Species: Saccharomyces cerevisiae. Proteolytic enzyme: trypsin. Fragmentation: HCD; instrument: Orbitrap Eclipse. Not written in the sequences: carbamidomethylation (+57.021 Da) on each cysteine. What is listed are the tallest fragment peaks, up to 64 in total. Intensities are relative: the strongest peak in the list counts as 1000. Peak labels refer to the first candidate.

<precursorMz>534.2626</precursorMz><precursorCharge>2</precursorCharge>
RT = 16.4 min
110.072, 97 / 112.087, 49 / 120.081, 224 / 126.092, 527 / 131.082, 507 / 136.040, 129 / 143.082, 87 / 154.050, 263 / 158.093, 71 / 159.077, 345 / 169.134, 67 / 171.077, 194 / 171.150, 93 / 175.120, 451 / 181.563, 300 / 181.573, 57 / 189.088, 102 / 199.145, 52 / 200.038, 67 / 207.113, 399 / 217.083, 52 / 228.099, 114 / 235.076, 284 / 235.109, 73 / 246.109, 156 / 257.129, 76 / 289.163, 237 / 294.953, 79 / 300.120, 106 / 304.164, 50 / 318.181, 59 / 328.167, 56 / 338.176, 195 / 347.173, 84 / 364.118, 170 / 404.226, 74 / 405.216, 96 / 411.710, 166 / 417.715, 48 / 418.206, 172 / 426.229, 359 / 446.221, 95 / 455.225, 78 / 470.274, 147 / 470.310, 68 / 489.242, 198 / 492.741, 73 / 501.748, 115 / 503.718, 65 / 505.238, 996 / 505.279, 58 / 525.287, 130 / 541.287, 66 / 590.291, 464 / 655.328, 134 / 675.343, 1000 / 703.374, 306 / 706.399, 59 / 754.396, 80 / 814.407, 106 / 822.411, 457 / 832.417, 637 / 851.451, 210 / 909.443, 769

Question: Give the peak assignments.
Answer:
112.087 → imm R-NH3
120.081 → imm F
126.092 → imm K(ac)-NH3
131.082 → a2+
158.093 → y1-NH3+
159.077 → b2+
175.120 → y1+
189.088 → int. SE-CO
207.113 → int. SF-CO
217.083 → int. SE
228.099 → b3-H2O+
235.109 → int. SF
246.109 → b3+
289.163 → y2+
318.181 → int. FK[Acetyl]
338.176 → y5++
405.216 → int. SFK[Acetyl]
411.710 → y6++
418.206 → y3+
446.221 → y7-H2O++
455.225 → y7++
505.238 → y4+
675.343 → y5+
822.411 → y6+
909.443 → y7+

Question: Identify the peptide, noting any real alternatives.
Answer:
1) SASFK[Acetyl]SENR	0.99
Another precursor seems to contribute: SM[Oxidation]ELTANER, 2+, precursor 533.75. Ions: b2+ 235.076, y2+ 304.164, b3+ 364.118, y4+ 489.242, y5+ 590.291, y6+ 703.374, y7+ 832.417